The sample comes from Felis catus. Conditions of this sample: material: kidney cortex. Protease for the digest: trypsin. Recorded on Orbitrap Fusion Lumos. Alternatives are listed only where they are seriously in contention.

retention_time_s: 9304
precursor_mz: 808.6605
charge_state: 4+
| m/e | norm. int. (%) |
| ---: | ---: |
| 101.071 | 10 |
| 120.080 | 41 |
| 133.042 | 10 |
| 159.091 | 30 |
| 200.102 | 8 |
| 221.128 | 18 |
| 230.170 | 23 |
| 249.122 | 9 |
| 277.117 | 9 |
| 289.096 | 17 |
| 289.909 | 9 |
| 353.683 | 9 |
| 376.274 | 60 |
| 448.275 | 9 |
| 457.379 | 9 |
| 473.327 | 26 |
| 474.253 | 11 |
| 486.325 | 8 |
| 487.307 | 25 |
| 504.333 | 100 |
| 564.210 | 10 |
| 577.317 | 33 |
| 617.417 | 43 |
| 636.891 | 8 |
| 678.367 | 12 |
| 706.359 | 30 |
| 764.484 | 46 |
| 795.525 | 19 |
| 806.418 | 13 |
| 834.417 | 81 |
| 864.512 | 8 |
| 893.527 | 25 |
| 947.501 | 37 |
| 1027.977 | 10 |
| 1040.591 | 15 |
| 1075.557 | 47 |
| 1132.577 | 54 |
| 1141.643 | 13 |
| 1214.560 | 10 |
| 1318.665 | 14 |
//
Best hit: [+229.1629]-AFEEQLQGWC[+57.0215]QAAGEGVTFEFIQK[+229.1629], 99%
PTMs: a TMT 6/10/11-plex tag on the N-terminus, carbamidomethylation on C10 and a TMT 6/10/11-plex tag on K24; Share of listed intensity explained: 87%; Bonds covered: 15 of 23; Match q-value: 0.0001; Protein: N-acyl-aliphatic-L-amino acid amidohydrolase (GFUS, A0ABI8A0W7); Organism: Felis catus; Order not fixed by the main ion series: A1-F2, C10-V17
Labelled peaks: y1 = 376.274, y2 = 504.333, y3 = 617.417, y4 = 764.484, y5 = 893.527, y6 = 1040.591, y7 = 1141.643, b2 = 448.275, b3 = 577.317, b4 = 706.359, b5 = 834.417, b6 = 947.501, b7 = 1075.557, b8 = 1132.577, b9 = 1318.665, y2-H2O = 486.325, y2-NH3 = 487.307, a4 = 678.367, a5 = 806.418, int. QA = 200.102, int. TF-CO = 221.128, int. TF = 249.122, int. FE = 277.117, int. C[+57.0215]Q = 289.096, imm Q = 101.071, imm F = 120.080, imm C(cam) = 133.042, imm W = 159.091, cleaved tag = 230.170